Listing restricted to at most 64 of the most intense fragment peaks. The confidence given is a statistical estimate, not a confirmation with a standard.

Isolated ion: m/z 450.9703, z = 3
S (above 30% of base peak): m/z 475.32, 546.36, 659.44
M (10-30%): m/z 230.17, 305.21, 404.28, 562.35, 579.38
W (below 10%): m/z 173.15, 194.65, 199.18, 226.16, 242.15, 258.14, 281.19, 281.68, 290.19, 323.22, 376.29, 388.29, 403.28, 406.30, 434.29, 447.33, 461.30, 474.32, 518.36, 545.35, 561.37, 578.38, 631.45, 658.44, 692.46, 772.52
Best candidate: (tmtpro)-VAALIQK(tmtpro) [0.80] / (tmtpro)-VAALLQK(tmtpro) [0.15]
Neutral mass: 1349.889 Da
Peaks accounted for (first sequence):
y(1)^2+ 226.16
internal IQ 242.15
y(2)-NH3^2+ 281.68
y(2)^2+ 290.19
intact tag 305.21
a(1) 376.29
y(4)^2+ 403.28
b(1) 404.28
y(1)-NH3 434.29
a(2) 447.33
y(6)^2+ 474.32
b(2) 475.32
a(3) 518.36
b(3) 546.36
y(2)-H2O 561.37
y(2)-NH3 562.35
y(2) 579.38
a(4) 631.45
b(4) 659.44
y(3) 692.46
b(5) 772.52

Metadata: The sample is from Homo sapiens. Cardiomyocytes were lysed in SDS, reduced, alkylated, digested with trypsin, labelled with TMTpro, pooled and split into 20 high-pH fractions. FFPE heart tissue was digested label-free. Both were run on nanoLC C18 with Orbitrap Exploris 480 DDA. Proteins were cut into peptides with trypsin. The peptide ions were fragmented by HCD; the mass spectrometer was Orbitrap Exploris 480.